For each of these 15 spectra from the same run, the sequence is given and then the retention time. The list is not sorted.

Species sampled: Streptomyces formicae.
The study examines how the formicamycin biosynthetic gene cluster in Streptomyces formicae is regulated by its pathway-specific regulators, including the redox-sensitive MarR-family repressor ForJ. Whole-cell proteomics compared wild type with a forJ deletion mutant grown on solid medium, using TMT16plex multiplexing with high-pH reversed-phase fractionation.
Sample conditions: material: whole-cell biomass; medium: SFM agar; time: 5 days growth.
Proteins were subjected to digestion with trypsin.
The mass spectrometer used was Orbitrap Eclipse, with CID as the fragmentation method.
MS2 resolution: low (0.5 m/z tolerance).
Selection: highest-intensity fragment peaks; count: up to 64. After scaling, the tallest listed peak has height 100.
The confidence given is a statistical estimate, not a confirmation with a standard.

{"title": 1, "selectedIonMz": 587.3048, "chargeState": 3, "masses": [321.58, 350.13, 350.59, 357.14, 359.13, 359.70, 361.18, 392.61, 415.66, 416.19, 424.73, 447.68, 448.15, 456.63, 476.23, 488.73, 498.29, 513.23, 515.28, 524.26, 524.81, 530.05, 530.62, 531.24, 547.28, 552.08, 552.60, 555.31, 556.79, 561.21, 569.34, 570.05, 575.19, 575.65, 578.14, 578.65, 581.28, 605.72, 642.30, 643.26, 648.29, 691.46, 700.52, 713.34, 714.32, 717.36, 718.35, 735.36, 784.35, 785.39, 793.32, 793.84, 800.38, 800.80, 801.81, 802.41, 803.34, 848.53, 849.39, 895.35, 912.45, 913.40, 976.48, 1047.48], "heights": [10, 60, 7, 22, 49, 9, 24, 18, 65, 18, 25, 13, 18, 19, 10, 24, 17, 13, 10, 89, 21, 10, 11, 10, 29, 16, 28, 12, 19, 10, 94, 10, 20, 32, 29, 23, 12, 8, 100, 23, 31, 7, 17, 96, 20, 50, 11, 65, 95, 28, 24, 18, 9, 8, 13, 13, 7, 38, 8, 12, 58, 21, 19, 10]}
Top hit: [TMTpro]-NGATSLQAAGSHGER - very high
Annotated peaks: y7²⁺ at 357.14, y3 at 361.18, y8²⁺ at 392.61, y9²⁺ at 456.63, b2 at 476.23, b7²⁺ at 488.73, y4 at 498.29, y10²⁺ at 513.23, b8-H2O²⁺ at 515.28, b8²⁺ at 524.26, b3 at 547.28, y11²⁺ at 556.79, y6 at 642.30, y6 M+1 at 643.26, b4 at 648.29, b12-H2O²⁺ at 691.46, b12²⁺ at 700.52, y7 at 713.34, y7 M+1 at 714.32, b5-H2O at 717.36, b5 at 735.36, y8 at 784.35, y8 M+1 at 785.39, b14²⁺ at 793.32, b6 at 848.53, b6 M+1 at 849.39, y9 at 912.45, y9 M+1 at 913.40, b7 at 976.48, b8 at 1047.48
Recorded at 36.0 min

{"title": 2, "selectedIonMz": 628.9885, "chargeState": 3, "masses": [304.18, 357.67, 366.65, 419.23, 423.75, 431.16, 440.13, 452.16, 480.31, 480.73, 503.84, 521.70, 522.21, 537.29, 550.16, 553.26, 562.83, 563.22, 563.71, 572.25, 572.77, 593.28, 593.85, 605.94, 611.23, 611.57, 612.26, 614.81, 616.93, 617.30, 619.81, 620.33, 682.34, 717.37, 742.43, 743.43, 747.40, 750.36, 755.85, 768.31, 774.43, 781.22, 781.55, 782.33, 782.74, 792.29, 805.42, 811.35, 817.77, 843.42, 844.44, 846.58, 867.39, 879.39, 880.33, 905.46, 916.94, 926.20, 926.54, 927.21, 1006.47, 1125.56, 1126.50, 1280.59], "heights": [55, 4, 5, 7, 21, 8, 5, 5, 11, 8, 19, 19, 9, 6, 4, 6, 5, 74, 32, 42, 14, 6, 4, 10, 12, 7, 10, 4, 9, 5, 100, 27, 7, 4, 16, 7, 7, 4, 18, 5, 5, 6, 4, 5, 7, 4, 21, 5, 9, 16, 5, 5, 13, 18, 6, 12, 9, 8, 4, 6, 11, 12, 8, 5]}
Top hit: [TMTpro]-AADSTEYTLPIDER - very high
Annotated peaks: y2 at 304.18, y8²⁺ at 503.84, b7²⁺ at 521.70, b8-H2O²⁺ at 563.22, b8²⁺ at 572.25, y5-H2O at 611.23, b9-H2O²⁺ at 619.81, y6 at 742.43, y6 M+1 at 743.43, b5 at 750.36, y13²⁺ at 755.85, y7 at 843.42, y7 M+1 at 844.44, b6 at 879.39, b6 M+1 at 880.33, y8 at 1006.47, b8-H2O at 1125.56, b8-H2O M+1 at 1126.50
Recorded at 64.7 min

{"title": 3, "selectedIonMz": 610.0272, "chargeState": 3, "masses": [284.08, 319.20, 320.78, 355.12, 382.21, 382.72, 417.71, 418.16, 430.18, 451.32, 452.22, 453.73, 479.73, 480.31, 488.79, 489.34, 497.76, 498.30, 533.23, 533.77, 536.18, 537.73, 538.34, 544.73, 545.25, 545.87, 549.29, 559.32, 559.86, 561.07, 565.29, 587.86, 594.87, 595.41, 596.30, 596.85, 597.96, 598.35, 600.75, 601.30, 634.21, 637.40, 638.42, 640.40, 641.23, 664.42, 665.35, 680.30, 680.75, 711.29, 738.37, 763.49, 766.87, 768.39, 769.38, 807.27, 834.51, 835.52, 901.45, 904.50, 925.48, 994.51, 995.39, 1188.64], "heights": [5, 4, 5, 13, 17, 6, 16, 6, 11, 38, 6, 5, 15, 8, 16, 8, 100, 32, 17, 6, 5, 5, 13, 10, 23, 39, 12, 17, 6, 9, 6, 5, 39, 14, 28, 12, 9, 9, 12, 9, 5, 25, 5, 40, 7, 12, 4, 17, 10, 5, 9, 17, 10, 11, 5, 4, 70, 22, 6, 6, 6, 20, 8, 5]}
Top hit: [TMTpro]-FVLVAPEGAPLPTGR - very high
Annotated peaks: y6²⁺ at 320.78, y4 at 430.18, y10-H2O²⁺ at 488.79, y10²⁺ at 497.76, y11²⁺ or b2-H2O at 533.23, b8²⁺ at 559.32, b9²⁺ at 594.87, y6 at 640.40, y6 M+1 at 641.23, b3 at 664.42, b3 M+1 at 665.35, y7 at 711.29, b4 at 763.49, y8 at 768.39, y8 M+1 at 769.38, b5 at 834.51, b5 M+1 at 835.52, y10 at 994.51, y10 M+1 at 995.39, b9 at 1188.64
Recorded at 86.5 min

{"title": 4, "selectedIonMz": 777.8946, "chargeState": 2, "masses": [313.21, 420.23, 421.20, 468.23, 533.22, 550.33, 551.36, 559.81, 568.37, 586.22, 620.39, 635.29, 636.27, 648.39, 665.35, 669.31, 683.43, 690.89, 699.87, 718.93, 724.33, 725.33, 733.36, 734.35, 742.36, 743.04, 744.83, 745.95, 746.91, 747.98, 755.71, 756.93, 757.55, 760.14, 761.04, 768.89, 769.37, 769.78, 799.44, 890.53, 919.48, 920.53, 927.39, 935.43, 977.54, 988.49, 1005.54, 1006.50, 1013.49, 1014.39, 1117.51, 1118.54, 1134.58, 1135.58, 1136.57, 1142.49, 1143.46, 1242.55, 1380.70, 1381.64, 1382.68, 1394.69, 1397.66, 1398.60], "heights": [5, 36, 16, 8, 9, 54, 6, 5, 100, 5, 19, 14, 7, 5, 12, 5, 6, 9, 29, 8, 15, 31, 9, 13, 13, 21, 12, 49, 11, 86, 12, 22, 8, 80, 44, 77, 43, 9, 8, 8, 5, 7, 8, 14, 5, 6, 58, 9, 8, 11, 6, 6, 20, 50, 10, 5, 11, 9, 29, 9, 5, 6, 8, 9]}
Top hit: [TMTpro]-DAENRDEFVR - very high
Annotated peaks: b1 at 420.23, y7²⁺ at 468.23, y4-NH3 or y8²⁺ at 533.22, y4 at 550.33, y4 M+1 at 551.36, y9²⁺ at 568.37, b3 at 620.39, y5-NH3 at 648.39, y5 at 665.35, b9²⁺ at 690.89, b4 at 734.35, parent-H2O²⁺ at 768.89, b5 at 890.53, y7 at 935.43, a6 at 977.54, b6-NH3 at 988.49, b6 at 1005.54, b6 M+1 at 1006.50, b7 at 1134.58, y9 at 1135.58, y9 M+1 at 1136.57, b9 at 1380.70, b9 M+1 at 1381.64
Recorded at 42.8 min

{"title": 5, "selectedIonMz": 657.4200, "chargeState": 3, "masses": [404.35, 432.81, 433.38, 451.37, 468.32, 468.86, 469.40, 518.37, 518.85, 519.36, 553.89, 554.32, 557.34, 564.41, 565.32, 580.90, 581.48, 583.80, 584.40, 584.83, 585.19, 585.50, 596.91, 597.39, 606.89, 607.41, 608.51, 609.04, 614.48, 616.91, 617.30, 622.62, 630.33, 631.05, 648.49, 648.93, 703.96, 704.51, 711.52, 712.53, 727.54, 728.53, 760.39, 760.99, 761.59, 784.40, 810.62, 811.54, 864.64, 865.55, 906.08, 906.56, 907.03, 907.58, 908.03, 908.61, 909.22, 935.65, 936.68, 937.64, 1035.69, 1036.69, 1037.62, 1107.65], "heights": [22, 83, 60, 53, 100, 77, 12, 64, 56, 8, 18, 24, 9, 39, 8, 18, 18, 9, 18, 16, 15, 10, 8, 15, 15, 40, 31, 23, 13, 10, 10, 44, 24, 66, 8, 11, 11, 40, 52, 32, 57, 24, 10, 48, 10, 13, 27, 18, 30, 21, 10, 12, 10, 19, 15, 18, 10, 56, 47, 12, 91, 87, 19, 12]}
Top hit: [TMTpro]-VPLLHAPQVFLK[TMTpro] - very high
Annotated peaks: b1 at 404.35, b5²⁺ at 432.81, y1-H2O at 433.38, y1 at 451.37, b6²⁺ at 468.32, y6²⁺ at 518.37, y7²⁺ at 553.89, y2 at 564.41, y2 M+1 at 565.32, b8²⁺ at 580.90, b3 at 614.48, y8²⁺ at 622.62, b10²⁺ at 703.96, y3 at 711.52, b4 at 727.54, b4 M+1 at 728.53, y4 at 810.62, y4 M+1 at 811.54, b5 at 864.64, b5 M+1 at 865.55, b6 at 935.65, y6 at 1035.69
Recorded at 90.5 min

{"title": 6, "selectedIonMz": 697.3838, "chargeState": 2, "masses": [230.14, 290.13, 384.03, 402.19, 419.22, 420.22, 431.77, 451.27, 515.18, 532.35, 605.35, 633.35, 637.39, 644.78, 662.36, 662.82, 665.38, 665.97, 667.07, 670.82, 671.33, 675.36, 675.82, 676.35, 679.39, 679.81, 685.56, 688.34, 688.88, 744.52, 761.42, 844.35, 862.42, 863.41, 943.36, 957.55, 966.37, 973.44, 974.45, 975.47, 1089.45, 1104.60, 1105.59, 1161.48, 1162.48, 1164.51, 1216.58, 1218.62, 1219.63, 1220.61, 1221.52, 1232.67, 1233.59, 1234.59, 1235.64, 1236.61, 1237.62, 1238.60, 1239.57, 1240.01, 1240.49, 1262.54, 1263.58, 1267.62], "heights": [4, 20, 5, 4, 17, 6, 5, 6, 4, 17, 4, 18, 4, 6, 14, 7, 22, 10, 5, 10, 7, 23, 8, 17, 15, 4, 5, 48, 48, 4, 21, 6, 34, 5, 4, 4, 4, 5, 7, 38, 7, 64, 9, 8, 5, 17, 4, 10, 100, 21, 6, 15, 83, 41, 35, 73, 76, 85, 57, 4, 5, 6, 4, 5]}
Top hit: [TMTpro]-NLTQTLEDR - very high
Annotated peaks: y2 at 290.13, y3-NH3 at 402.19, b1 or y3 at 419.22, y7²⁺ at 431.77, b2 or y4 at 532.35, a3 at 605.35, y5 or b3 at 633.35, parent-H2O²⁺ at 688.34, b4 or y6 at 761.42, y7-H2O at 844.35, y7 at 862.42, y7 M+1 at 863.41, y8 at 975.47, b7 at 1104.60, b7 M+1 at 1105.59, b8 at 1219.63, b8 M+1 at 1220.61
Recorded at 59.4 min

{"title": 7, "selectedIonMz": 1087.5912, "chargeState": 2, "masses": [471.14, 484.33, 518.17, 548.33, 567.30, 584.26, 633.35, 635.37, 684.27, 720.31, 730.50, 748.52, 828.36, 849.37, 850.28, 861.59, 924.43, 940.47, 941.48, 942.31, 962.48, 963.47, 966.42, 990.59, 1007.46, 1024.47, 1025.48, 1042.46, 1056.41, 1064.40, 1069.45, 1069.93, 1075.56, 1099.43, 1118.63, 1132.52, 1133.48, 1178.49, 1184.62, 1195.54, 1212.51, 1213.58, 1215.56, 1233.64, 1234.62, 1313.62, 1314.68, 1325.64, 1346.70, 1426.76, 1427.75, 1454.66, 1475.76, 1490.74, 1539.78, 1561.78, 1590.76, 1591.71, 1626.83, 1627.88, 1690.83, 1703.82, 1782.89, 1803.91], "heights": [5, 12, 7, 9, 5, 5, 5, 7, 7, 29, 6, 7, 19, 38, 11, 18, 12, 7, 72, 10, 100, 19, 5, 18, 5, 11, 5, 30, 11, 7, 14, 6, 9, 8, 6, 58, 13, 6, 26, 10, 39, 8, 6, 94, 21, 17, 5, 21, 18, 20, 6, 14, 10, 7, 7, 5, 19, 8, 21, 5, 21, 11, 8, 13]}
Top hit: [TMTpro]-SGVSLLEQDWAAELPVR - very high
Annotated peaks: y8²⁺ at 471.14, y4 at 484.33, b3 at 548.33, b4 at 635.37, y6 at 684.27, b5-H2O at 730.50, b5 at 748.52, b6 at 861.59, y8-NH3 at 924.43, y8 at 941.48, y8 M+1 at 942.31, a7 at 962.48, b7 at 990.59, y9 at 1056.41, b8 at 1118.63, y10 at 1184.62, b9-H2O at 1215.56, b9 at 1233.64, b9 M+1 at 1234.62, y11 at 1313.62, y11 M+1 at 1314.68, y12 at 1426.76, y12 M+1 at 1427.75, b11 at 1490.74, y13 at 1539.78, b12 at 1561.78, y14 at 1626.83, y14 M+1 at 1627.88, b13 at 1690.83, y16 at 1782.89, b14 at 1803.91
Recorded at 96.5 min

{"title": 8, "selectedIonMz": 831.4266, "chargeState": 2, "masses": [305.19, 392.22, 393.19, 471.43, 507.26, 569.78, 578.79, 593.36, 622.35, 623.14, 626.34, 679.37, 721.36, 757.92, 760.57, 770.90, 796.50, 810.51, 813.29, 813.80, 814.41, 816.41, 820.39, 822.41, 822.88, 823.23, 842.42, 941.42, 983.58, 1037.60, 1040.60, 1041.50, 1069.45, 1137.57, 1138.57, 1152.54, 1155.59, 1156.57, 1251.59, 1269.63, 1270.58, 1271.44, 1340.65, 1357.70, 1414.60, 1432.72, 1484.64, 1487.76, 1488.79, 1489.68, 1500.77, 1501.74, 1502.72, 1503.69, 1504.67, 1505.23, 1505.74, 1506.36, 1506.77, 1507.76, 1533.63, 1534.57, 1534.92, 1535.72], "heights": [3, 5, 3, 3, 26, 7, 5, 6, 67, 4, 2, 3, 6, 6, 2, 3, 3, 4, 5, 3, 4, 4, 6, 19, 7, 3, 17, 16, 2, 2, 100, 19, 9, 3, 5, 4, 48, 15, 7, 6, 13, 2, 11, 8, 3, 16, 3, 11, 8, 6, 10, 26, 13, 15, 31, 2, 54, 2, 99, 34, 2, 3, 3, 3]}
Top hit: [TMTpro]-SDDGYVQSLAFR - very high
Annotated peaks: y2-NH3 at 305.19, b1 at 392.22, y3 at 393.19, b2 at 507.26, y5 at 593.36, b3 at 622.35, b4 at 679.37, y6 at 721.36, y7 at 820.39, parent-H2O²⁺ at 822.41, b5 at 842.42, b6 at 941.42, y8 at 983.58, y9 at 1040.60, y9 M+1 at 1041.50, b7 at 1069.45, y10-H2O at 1137.57, y10 at 1155.59, b8 at 1156.57, b9-H2O at 1251.59, b9 at 1269.63, y11 at 1270.58, y11 M+1 at 1271.44, b10 at 1340.65, b11 at 1487.76, b11 M+1 at 1488.79
Recorded at 70.5 min

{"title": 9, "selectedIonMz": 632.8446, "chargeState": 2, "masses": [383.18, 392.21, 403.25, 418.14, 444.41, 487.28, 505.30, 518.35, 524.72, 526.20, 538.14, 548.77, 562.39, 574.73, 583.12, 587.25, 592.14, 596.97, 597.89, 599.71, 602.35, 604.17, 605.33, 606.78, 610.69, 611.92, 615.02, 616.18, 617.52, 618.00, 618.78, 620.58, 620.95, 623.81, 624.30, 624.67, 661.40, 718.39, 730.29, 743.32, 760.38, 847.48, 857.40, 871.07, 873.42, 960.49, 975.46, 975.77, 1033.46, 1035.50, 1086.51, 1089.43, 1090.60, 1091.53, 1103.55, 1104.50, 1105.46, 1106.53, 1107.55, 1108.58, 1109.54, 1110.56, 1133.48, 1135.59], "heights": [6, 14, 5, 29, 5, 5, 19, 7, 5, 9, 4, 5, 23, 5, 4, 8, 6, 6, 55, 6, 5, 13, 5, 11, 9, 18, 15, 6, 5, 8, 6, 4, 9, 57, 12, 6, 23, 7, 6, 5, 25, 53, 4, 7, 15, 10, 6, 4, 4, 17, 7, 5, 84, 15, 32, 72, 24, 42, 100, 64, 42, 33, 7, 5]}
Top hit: [TMTpro]-SIGVGEQDR - very high
Annotated peaks: b1 at 392.21, y3 at 418.14, b2-H2O at 487.28, b2 at 505.30, b3 at 562.39, y5-NH3 at 587.25, y5 at 604.17, y5 M+1 at 605.33, parent-H2O²⁺ at 623.81, b4 at 661.40, b5 at 718.39, y7-NH3 at 743.32, y7 at 760.38, b6 at 847.48, y8 at 873.42, b7 at 975.46, b8 at 1090.60, b8 M+1 at 1091.53
Recorded at 43.2 min

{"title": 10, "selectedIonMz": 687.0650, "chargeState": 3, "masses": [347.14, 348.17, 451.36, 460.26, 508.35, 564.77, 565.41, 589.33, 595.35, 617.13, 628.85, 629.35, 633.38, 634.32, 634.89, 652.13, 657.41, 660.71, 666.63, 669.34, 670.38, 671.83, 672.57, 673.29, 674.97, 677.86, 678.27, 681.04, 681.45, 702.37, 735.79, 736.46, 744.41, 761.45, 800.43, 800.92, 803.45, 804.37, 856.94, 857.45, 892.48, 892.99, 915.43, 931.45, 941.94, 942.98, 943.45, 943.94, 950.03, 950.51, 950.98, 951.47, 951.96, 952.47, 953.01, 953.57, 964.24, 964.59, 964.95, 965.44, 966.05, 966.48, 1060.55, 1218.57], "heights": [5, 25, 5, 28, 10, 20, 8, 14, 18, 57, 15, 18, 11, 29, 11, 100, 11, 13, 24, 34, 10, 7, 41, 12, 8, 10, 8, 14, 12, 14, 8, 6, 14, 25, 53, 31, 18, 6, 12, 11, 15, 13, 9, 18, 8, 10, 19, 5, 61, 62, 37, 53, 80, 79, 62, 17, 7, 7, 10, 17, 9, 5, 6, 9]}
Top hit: [TMTpro]-IRGPLGTEQTLELATR - very high
Annotated peaks: y3 at 347.14, y4 at 460.26, b8²⁺ at 564.77, y5 at 589.33, b9²⁺ at 629.35, y12²⁺ at 666.63, parent-H2O³⁺ at 681.04, y6 at 702.37, b11²⁺ at 735.79, b12²⁺ at 800.43, y7 at 803.45, y7 M+1 at 804.37, b13²⁺ at 856.94, b14²⁺ at 892.48, y8 at 931.45, b15²⁺ at 943.45, y9 at 1060.55, y11 at 1218.57
Recorded at 71.1 min

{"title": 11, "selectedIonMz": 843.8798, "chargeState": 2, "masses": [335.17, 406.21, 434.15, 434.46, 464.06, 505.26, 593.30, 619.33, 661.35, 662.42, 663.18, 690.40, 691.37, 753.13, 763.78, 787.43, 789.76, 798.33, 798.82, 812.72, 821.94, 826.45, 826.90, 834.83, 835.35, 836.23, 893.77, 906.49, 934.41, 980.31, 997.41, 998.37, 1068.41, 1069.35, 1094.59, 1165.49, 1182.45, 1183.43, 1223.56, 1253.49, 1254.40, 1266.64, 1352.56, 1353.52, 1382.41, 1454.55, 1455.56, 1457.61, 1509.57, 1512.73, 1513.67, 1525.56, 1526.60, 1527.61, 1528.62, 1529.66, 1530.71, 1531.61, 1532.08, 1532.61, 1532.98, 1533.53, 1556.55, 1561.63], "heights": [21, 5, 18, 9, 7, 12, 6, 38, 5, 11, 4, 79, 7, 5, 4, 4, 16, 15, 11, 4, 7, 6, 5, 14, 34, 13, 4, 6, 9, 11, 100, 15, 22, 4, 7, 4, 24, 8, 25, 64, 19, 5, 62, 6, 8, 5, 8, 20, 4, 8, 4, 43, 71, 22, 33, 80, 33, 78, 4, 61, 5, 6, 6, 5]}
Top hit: [TMTpro]-EANAPFC[Carbamidomethyl]EEC[Carbamidomethyl]R - very high
Annotated peaks: y2 at 335.17, a1 at 406.21, b1 at 434.15, y3 at 464.06, b2 at 505.26, y4 at 593.30, b3 at 619.33, a4 at 662.42, b4 at 690.40, b4 M+1 at 691.37, y5 at 753.13, b5 at 787.43, parent-H2O²⁺ at 835.35, a6 at 906.49, b6 at 934.41, y7-NH3 at 980.31, y7 at 997.41, y7 M+1 at 998.37, y8 at 1068.41, y8 M+1 at 1069.35, b7 at 1094.59, y9-NH3 at 1165.49, y9 at 1182.45, y9 M+1 at 1183.43, b8 at 1223.56, y10 at 1253.49, y10 M+1 at 1254.40, b9 at 1352.56, b9 M+1 at 1353.52, b10 at 1512.73, b10 M+1 at 1513.67
Recorded at 48.7 min

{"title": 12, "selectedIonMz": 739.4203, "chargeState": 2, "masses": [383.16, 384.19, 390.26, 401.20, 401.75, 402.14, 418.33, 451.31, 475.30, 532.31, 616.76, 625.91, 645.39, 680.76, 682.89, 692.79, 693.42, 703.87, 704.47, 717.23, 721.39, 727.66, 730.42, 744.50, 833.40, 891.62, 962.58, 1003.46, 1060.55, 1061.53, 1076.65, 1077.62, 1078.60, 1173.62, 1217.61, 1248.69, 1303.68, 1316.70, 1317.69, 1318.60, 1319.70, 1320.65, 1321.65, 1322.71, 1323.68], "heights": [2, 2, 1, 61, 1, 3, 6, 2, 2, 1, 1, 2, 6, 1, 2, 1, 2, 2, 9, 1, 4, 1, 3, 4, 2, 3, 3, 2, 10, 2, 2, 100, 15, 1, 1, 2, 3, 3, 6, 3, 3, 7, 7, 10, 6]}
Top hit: [TMTpro]-LGGIVFADPER - very high
Annotated peaks: y3-H2O at 383.16, y3-NH3 at 384.19, a1 at 390.26, y3 at 401.20, b1 at 418.33, b2 at 475.30, b3 at 532.31, b4 at 645.39, parent-H2O²⁺ at 730.42, b5 at 744.50, y7 at 833.40, b6 at 891.62, b7 at 962.58, y10 at 1060.55, y10 M+1 at 1061.53, b8 at 1077.62, b8 M+1 at 1078.60, b10 at 1303.68
Recorded at 81.9 min

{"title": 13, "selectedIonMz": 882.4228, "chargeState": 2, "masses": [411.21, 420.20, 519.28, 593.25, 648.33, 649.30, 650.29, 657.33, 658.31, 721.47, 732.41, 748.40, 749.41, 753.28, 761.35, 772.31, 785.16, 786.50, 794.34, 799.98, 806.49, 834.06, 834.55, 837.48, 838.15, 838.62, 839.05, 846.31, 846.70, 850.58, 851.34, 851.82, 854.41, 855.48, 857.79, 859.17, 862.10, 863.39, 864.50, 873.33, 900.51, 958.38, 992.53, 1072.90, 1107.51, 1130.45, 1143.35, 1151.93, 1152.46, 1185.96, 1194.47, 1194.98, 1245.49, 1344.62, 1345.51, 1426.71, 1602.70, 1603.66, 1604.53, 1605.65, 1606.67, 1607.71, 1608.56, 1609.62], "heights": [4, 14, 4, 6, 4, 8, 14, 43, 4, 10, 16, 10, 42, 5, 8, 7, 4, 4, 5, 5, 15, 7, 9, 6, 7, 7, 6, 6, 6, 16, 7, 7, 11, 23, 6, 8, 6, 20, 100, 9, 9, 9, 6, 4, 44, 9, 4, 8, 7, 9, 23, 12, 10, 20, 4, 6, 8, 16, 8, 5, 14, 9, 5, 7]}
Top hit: [TMTpro]-DVSAEGEDGYVYR - very high
Annotated peaks: b1 at 420.20, b2 at 519.28, a4 at 649.30, y5 at 657.33, y5 M+1 at 658.31, y6 at 772.31, b5 at 806.49, b6 at 863.39, parent-H2O²⁺ at 873.33, y8 at 958.38, b7 at 992.53, b8 at 1107.51, y11 at 1245.49, y12 at 1344.62, y12 M+1 at 1345.51, b11 at 1426.71
Recorded at 53.8 min

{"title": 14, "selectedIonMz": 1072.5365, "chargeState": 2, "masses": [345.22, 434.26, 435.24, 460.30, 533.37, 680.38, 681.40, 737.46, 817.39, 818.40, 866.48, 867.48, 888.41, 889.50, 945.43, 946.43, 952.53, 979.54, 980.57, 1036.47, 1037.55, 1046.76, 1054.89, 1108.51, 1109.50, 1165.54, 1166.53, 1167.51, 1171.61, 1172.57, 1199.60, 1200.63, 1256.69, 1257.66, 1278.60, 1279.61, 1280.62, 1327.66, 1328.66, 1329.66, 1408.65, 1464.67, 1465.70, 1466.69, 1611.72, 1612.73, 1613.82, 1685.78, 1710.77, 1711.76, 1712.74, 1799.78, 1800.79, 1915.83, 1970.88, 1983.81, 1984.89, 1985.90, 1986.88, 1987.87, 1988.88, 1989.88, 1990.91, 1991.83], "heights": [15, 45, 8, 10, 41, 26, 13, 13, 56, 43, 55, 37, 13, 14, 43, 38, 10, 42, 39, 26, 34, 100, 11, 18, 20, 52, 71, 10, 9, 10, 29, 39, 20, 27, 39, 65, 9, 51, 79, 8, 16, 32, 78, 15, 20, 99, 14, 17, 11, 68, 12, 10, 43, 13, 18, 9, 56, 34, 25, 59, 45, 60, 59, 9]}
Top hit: [TMTpro]-EVFGELGYGAPMEDVAR - very high
Annotated peaks: y3 at 345.22, b1 at 434.26, b1 M+1 at 435.24, y4 at 460.30, b2 at 533.37, b3 at 680.38, b3 M+1 at 681.40, b4 at 737.46, y7 at 817.39, b5 at 866.48, b5 M+1 at 867.48, y8 at 888.41, y9 at 945.43, b6 at 979.54, b7 at 1036.47, y10 at 1108.51, y11 at 1165.54, a8 at 1171.61, b8 at 1199.60, b9 at 1256.69, y12 at 1278.60, b10 at 1327.66, y14 at 1464.67, y15 at 1611.72, y16 at 1710.77, b14 at 1799.78
Recorded at 84.6 min

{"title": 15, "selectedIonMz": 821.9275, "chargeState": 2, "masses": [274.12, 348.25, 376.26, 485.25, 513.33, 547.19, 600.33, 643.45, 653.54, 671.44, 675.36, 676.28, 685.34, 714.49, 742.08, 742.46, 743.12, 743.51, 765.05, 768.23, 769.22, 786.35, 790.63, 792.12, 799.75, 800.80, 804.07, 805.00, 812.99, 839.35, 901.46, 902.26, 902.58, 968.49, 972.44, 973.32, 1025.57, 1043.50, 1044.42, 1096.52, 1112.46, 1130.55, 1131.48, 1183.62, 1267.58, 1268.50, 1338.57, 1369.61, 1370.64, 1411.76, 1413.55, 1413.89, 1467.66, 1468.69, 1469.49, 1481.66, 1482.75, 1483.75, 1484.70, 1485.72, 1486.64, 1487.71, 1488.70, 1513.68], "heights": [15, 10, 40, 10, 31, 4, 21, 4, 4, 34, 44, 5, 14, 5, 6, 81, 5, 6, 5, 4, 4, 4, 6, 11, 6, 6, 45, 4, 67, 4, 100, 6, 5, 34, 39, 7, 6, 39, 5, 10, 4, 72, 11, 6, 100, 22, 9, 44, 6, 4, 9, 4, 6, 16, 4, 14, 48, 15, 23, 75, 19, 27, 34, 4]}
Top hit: [TMTpro]-AHSAAPEGASGEVR - very high
Annotated peaks: y2 at 274.12, a1 at 348.25, b1 at 376.26, a2 at 485.25, b2 at 513.33, y5 at 547.19, b3 at 600.33, a4 at 643.45, b4 at 671.44, y7 at 675.36, y7 M+1 at 676.28, b12²⁺ at 685.34, a5 at 714.49, b5 at 742.46, y8-H2O at 786.35, parent-H2O²⁺ at 812.99, b6 at 839.35, y9 at 901.46, y9 M+1 at 902.26, b7 at 968.49, y10 at 972.44, y10 M+1 at 973.32, b8 at 1025.57, y11 at 1043.50, y11 M+1 at 1044.42, b9 at 1096.52, y12-H2O at 1112.46, y12 at 1130.55, y12 M+1 at 1131.48, b10 at 1183.62, y13 at 1267.58, y13 M+1 at 1268.50, b12 at 1369.61, b12 M+1 at 1370.64, b13 at 1468.69
Recorded at 30.9 min